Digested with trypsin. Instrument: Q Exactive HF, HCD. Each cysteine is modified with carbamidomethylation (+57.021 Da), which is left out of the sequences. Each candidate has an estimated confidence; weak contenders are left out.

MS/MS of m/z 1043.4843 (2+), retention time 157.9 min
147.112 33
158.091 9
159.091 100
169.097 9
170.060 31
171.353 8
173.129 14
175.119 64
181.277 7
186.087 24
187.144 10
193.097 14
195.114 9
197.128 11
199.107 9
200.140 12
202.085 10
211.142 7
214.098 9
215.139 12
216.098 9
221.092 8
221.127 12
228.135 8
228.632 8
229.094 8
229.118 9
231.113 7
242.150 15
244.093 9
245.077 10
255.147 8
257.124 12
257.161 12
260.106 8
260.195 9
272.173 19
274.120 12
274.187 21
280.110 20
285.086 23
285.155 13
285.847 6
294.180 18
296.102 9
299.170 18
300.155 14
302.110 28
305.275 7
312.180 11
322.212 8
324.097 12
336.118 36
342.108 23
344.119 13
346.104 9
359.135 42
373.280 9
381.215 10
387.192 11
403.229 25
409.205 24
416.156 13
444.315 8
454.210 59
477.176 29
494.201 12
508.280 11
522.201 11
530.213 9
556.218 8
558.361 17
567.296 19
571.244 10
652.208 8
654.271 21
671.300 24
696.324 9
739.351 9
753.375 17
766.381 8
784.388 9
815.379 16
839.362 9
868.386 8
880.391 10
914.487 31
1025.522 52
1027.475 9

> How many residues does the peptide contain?
A total of 17 residues.

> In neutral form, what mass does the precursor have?
With 1.00728 as the proton mass, (m/z − 1.00728) × 2 = 2084.954 Da.

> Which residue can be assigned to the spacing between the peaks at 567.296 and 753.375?
Here the gap is 186.079, a match for tryptophan (W) with its residue mass of 186.079.

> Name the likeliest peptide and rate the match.
WDGYLQGVANNDWICFK [99%]

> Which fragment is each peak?
147.112 (y1), 294.180 (y2), 454.210 (y3), 567.296 (y4), 753.375 (y5), 868.386 (y6), 302.110 (b2), 359.135 (b3), 522.201 (b4), 274.120 (a2), 494.201 (a4), 228.135 (int. GVA), 285.155 (int. QGV), 299.170 (int. LQG), 336.118 (int. DGY), 344.119 (int. NND), 416.156 (int. NDW), 159.091 (W immonium)

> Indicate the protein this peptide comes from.
Pherophorin-C3 protein (CHLRE_06g278162v5, Q3HTK4), residues 57 to 73.

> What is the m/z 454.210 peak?
m/z 454.210 corresponds to y3, i.e. the last 3 residues (CFK), charge 1+.